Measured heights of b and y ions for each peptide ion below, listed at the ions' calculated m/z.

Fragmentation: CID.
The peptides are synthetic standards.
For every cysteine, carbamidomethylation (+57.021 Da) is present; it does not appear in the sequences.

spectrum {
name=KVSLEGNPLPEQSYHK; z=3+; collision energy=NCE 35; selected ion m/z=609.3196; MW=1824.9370
# Mass | Rel. Int. | Annotation
224.1212 | 2 | y3++
228.1707 | 10 | b2
279.1683 | 6 | b5++
284.1717 | 4 | y2
315.2027 | 2 | b3
331.6665 | 8 | y5++
364.7005 | 33 | b7++
396.1878 | 7 | y6++
413.2269 | 214 | b8++
428.2867 | 17 | b4
444.7141 | 157 | y7++
447.2350 | 79 | y3
469.7689 | 61 | b9++
501.2562 | 6 | y8++
518.2953 | 20 | b10++
534.2671 | 11 | y4
549.7825 | 66 | y9++
557.3293 | 29 | b5
582.8166 | 11 | b11++
614.3508 | 9 | b6
635.3148 | 4 | y11++
662.3256 | 10 | y5
690.3619 | 5 | b13++
699.8361 | 9 | y12++
728.3937 | 445 | b7
756.3781 | 18 | y13++
771.8936 | 7 | b14++
791.3682 | 26 | y6
799.8941 | 71 | y14++
825.4465 | 16 | b8
840.4230 | 57 | b15++
849.4283 | 142 | y15++
888.4210 | 999 | y7
938.5306 | 112 | b9
1001.5051 | 6 | y8
1035.5834 | 1 | b10
1098.5579 | 6 | y9
1269.6222 | 1 | y11
}

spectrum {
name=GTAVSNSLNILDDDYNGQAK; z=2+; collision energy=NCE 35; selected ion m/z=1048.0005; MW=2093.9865
# Mass | Rel. Int. | Annotation
329.1819 | 21 | b4
346.2085 | 4 | y3
403.2299 | 51 | y4
416.2140 | 11 | b5
517.2729 | 82 | y5
530.2569 | 17 | b6
617.2889 | 11 | b7
626.2962 | 5 | y11++
680.3362 | 116 | y6
683.3177 | 8 | y12++
730.3730 | 36 | b8
783.3757 | 10 | y14++
795.3632 | 162 | y7
840.3972 | 25 | y15++
844.4159 | 41 | b9
883.9132 | 97 | y16++
910.3901 | 269 | y8
933.4474 | 49 | y17++
957.5000 | 246 | b10
968.9660 | 27 | y18++
1019.4898 | 14 | y19++
1025.4170 | 734 | y9
1070.5841 | 77 | b11
1138.5011 | 999 | y10
1185.6110 | 98 | b12
1251.5852 | 289 | y11
1300.6379 | 56 | b13
1365.6281 | 504 | y12
1415.6649 | 50 | b14
1478.7122 | 144 | y13
1565.7441 | 126 | y14
1578.7281 | 25 | b15
1679.7871 | 68 | y15
1692.7711 | 36 | b16
1749.7926 | 37 | b17
1766.8191 | 116 | y16
1865.8876 | 1 | y17
1877.8512 | 29 | b18
1936.9247 | 1 | y18
1948.8883 | 28 | b19
}

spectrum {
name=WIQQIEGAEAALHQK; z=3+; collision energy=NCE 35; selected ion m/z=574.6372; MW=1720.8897
# Mass | Rel. Int. | Annotation
263.1608 | 4 | y4++
275.1714 | 25 | y2
298.6794 | 8 | y5++
300.1707 | 63 | b2
334.1979 | 13 | y6++
398.7192 | 9 | y7++
412.2303 | 27 | y3
428.2292 | 26 | b3
434.2378 | 8 | y8++
462.7485 | 36 | y9++
525.3143 | 44 | y4
527.2698 | 58 | y10++
556.2878 | 106 | b4
583.8118 | 31 | y11++
596.3515 | 33 | y5
647.8411 | 213 | y12++
667.3886 | 35 | y6
669.3719 | 13 | b5
711.8704 | 999 | y13++
724.3701 | 41 | b13++
768.4125 | 205 | y14++
788.3994 | 19 | b14++
796.4312 | 49 | y7
798.4145 | 9 | b6
855.4359 | 4 | b7
867.4683 | 4 | y8
924.4897 | 19 | y9
926.4730 | 6 | b8
1053.5323 | 8 | y10
1055.5156 | 5 | b9
1126.5527 | 1 | b10
1166.6165 | 4 | y11
1197.5898 | 3 | b11
1294.6750 | 1 | y12
1310.6740 | 3 | b12
}